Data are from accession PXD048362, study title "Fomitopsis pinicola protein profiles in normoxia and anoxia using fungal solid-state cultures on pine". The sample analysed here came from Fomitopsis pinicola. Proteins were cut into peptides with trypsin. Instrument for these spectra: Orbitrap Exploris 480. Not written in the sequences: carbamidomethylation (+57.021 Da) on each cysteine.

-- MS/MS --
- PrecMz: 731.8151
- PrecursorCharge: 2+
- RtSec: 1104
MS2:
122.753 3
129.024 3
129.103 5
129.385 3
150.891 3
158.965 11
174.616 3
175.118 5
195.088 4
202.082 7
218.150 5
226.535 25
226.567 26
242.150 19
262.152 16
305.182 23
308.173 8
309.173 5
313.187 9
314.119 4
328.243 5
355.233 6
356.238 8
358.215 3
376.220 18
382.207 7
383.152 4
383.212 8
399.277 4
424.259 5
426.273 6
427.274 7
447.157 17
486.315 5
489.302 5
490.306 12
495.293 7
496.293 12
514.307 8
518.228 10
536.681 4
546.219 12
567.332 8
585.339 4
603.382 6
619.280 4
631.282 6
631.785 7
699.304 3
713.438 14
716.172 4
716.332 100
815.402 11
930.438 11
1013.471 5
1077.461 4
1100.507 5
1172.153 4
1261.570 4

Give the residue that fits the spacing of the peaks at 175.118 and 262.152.
A residue mass of 87.032, that of serine (S), matches the observed gap of 87.034.

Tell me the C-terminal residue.
The residue is arginine (R).

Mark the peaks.
ion	m/z
y1 +R	175.12
y2 +S	262.15
y6	619.28
y7 +P	716.33
y8 +V	815.40
y9 +D	930.44
y10 +M[Oxidation]	1077.46
y12²⁺ +PS	631.28
b2 +SN	202.08
y7-NH3	699.30
y10-CH4SO	1013.47
int(PSM[Oxidation]D)	447.16
y12²⁺ 13C	631.79

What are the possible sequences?
SNPSM[Oxidation]DVPGANDSR [99%]

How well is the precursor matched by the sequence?
The computed m/z is 731.8150; the error is therefore +0.2 ppm.

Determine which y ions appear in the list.
y1, y2, y6, y7, y8, y9, y10 and y12.